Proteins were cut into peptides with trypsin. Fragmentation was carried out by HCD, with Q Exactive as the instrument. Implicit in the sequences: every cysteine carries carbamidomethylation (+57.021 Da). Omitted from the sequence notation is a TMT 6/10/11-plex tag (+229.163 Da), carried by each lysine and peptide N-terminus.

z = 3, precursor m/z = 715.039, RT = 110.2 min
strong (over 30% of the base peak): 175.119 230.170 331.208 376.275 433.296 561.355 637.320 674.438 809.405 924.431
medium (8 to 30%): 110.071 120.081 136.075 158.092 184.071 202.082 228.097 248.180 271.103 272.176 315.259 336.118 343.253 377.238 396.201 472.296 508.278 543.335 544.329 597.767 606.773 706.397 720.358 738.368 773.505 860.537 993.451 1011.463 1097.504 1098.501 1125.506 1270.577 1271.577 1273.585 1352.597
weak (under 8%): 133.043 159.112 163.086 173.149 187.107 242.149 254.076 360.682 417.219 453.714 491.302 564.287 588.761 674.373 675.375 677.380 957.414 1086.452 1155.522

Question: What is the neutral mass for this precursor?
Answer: 2142.095 Da, obtained as 3 × (m/z − 1.00728).

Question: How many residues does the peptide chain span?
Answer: 16 residues long.

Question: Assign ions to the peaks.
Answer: {"y1+": 376.275, "y2+": 433.296, "y3+": 561.355, "y4+": 674.438, "y5+": 773.505, "y6+": 860.537, "b1+": 377.238, "b2+": 508.278, "b3+": 637.320, "b4+": 738.368, "b5+": 809.405, "b6+": 924.431, "b7+": 1011.463, "b8+": 1125.506, "y3-NH3+": 544.329, "b4-H2O+": 720.358, "b7-H2O+": 993.451, "b11-H2O+": 1352.597, "a8+": 1097.504, "int(SV-CO)": 159.112, "int(SN-H2O)": 184.071, "int(SV)": 187.107, "int(SN)": 202.082, "int(LQ)": 242.149, "imm(F)": 120.081, "whole tag": 230.170}

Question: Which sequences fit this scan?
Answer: FMETADSNSASVLQGK (high)